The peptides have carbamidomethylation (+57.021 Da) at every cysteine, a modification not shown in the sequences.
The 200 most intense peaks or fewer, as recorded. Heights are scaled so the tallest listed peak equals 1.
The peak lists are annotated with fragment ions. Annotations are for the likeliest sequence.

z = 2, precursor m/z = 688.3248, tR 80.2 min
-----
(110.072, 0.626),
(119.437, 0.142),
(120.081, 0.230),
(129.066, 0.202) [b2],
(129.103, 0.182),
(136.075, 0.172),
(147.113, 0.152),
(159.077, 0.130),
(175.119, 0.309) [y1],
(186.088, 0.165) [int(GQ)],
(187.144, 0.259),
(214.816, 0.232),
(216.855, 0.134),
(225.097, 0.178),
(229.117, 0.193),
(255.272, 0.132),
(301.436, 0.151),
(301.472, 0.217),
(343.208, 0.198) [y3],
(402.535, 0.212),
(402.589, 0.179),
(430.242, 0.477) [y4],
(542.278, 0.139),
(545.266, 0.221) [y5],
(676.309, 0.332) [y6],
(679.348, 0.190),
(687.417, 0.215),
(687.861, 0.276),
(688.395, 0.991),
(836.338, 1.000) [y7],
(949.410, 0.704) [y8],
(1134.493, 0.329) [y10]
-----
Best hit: AGLGQLCMDSPAR
Assignment confidence: 99%
Explained intensity: 42%; Cleavages seen: 9 of 12; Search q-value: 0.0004; From protein: Junctional cadherin 5 associated (JCAD, A0A8D1RT29); Species: Sus scrofa; Order taken from the database: A1-G2, G4-Q5, P11-A12

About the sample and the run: The sample under study is from Sus scrofa domesticus. Proteins were cut into peptides with trypsin. Acquisition: HCD on Q Exactive HF.